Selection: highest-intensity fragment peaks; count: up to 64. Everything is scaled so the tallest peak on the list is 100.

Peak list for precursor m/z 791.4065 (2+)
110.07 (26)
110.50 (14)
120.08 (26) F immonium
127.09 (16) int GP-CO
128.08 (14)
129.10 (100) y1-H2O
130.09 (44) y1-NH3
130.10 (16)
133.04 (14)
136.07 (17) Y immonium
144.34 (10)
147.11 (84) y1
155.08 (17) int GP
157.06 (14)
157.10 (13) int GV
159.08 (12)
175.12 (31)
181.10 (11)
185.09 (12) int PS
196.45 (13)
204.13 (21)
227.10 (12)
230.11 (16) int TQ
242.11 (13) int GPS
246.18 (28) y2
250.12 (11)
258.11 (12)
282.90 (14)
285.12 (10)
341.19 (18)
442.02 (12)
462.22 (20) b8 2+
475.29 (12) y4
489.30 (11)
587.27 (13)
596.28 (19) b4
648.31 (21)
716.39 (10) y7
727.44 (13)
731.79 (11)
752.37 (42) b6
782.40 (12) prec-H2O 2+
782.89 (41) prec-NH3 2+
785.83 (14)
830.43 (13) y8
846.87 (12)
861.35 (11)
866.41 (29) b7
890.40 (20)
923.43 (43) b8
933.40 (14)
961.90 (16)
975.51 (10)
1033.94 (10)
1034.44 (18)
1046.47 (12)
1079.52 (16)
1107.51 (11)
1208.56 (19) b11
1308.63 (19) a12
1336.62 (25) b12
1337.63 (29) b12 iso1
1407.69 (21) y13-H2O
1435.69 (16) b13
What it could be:
1) RFYEGVNGPSTQVK 99%
Mods: none
Molecular formula: C70H108N20O22
Calculated monoisotopic mass: 1580.7947 Da
Mass error: +2.4 ppm
Matched intensity: 59%
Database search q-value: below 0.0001
Source protein: Eukaryotic translation elongation factor 1 delta a (guanine nucleotide exchange protein) (eef1da, A0A671VK19)

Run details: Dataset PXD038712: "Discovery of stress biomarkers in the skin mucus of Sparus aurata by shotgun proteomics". The sample material stems from Sparus aurata. Proteolytic enzyme: trypsin. Analysis was carried out on Q Exactive.